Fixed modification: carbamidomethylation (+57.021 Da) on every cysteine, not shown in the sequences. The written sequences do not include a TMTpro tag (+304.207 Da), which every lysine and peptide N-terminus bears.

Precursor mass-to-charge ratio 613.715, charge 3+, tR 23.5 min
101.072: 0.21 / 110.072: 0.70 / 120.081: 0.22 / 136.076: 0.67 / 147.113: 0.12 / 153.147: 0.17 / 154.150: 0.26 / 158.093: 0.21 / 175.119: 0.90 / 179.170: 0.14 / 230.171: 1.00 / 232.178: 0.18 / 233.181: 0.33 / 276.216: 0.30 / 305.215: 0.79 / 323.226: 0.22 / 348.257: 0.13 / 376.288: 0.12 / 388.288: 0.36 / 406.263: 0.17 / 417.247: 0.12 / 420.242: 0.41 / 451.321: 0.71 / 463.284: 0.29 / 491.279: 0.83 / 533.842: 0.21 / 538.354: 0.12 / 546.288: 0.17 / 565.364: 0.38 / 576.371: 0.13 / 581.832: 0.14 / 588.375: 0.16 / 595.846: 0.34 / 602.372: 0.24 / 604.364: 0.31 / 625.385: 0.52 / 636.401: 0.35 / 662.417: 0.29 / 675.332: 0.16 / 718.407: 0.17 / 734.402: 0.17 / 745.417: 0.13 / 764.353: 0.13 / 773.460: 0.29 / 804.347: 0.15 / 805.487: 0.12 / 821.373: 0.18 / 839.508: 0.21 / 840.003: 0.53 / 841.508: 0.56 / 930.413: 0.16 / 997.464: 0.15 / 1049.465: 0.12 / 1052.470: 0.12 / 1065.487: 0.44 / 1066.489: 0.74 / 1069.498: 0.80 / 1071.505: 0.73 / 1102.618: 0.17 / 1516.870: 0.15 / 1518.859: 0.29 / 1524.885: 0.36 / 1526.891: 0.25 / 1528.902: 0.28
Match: SKLEHANK (probable)
Formula: C63[13C]21H142N16[15N]6O22 | Matched intensity: 18% | Bonds covered: 4 of 7 | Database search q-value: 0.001 | Source protein: CAP-Gly domain-containing linker protein 1 (CLIP1, P30622) | Species: Homo sapiens | Precursor neutral mass: 1838.123 Da | Stretches of unproven order: S1-E4
Peak identities: {"110.07": "H immonium", "305.22": "cleaved tag", "451.32": "y1", "533.84": "b4++", "565.36": "y2", "602.37": "b5++", "636.40": "y3", "773.46": "y4"}

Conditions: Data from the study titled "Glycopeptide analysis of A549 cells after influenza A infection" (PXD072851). The sample: organism: Homo sapiens; influenza A virus; strain: A549; material: cells; fraction: F13. Protease: trypsin. Fragmentation was carried out by HCD.